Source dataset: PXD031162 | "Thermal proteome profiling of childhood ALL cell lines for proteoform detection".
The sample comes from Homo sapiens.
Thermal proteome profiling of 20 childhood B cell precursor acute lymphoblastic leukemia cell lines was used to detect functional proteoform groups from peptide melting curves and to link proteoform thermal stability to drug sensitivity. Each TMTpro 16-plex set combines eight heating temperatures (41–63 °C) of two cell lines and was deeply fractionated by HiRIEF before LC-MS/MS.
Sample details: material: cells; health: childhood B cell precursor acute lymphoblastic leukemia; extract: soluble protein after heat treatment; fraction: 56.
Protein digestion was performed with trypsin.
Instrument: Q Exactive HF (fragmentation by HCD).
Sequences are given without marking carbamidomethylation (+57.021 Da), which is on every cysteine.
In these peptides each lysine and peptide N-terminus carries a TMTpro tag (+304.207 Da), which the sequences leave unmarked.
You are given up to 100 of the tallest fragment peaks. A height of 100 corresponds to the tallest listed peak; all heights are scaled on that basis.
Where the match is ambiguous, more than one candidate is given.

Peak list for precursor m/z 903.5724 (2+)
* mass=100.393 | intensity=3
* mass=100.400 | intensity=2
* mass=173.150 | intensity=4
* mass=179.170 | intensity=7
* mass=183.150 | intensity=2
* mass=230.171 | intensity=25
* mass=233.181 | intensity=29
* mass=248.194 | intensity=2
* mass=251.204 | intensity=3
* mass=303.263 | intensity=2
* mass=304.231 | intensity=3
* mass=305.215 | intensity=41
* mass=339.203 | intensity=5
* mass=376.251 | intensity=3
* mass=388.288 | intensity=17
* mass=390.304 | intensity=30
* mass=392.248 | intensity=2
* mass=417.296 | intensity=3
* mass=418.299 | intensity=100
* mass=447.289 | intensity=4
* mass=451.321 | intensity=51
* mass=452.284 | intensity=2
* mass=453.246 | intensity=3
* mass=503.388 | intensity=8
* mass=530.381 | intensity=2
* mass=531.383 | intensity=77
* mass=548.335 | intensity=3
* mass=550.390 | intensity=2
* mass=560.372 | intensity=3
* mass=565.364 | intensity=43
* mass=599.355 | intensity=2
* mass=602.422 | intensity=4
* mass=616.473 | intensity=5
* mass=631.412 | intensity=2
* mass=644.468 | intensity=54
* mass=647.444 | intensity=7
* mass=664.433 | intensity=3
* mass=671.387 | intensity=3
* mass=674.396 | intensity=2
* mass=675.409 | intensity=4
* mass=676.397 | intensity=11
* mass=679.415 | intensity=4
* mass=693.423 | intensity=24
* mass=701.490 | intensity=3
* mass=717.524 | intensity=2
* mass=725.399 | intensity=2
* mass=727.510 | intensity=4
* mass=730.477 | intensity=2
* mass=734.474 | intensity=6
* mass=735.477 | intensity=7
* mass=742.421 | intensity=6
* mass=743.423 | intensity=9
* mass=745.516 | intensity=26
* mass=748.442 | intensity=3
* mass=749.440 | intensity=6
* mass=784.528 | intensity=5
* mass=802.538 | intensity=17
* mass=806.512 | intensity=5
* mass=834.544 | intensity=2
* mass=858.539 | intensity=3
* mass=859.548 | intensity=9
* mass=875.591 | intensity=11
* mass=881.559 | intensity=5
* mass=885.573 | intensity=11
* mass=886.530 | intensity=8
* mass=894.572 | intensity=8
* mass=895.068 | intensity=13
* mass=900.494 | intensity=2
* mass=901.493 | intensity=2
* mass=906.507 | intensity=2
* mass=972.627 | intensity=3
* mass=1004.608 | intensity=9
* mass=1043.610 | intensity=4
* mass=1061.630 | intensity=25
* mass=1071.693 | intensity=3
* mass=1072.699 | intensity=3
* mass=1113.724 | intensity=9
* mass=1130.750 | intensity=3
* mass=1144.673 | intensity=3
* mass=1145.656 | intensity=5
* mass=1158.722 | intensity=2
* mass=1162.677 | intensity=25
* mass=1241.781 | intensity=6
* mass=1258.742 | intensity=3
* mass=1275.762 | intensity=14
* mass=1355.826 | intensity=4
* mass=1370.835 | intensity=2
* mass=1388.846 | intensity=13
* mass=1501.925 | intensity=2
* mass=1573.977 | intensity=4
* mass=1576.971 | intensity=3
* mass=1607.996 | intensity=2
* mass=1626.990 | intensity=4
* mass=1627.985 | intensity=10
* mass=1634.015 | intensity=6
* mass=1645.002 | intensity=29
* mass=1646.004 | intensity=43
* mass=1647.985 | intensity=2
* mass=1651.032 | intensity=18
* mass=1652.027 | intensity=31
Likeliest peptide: ILLTGTPLQNK (low) / LLLTGTPLQNK (low)
The sequence fits with Ile and with Leu.
Matched peaks (top candidate): 305.215 [cleaved tag]; 339.203 [int PLQ]; 390.304 [a1]; 418.299 [b1]; 451.321 [y1]; 452.284 [y5^2+]; 453.246 [int PLQN]; 503.388 [a2]; 531.383 [b2]; 548.335 [y2-NH3]; 565.364 [y2]; 616.473 [a3]; 644.468 [b3]; 675.409 [y3-H2O]; 676.397 [y3-NH3]; 693.423 [y3]; 717.524 [a4]; 727.510 [b4-H2O]; 745.516 [b4]; 784.528 [b5-H2O]; 802.538 [b5]; 806.512 [y4]; 885.573 [b6-H2O]; 886.530 [y5-NH3]; 894.572 [p-H2O^2+]; 895.068 [p-NH3^2+]; 1004.608 [y6]; 1043.610 [y7-H2O]; 1061.630 [y7]; 1113.724 [b8]; 1144.673 [y8-H2O]; 1145.656 [y8-NH3]; 1162.677 [y8]; 1241.781 [b9]; 1258.742 [y9-NH3]; 1275.762 [y9]; 1355.826 [b10]; 1370.835 [y10-H2O]; 1388.846 [y10]
Probably co-isolated: LLAQQLVSPVK/2 at m/z 902.58, with 550.390 [y2]; 602.422 [b3]; 647.444 [y3]; 730.477 [b4]; 734.474 [y4]; 858.539 [b5]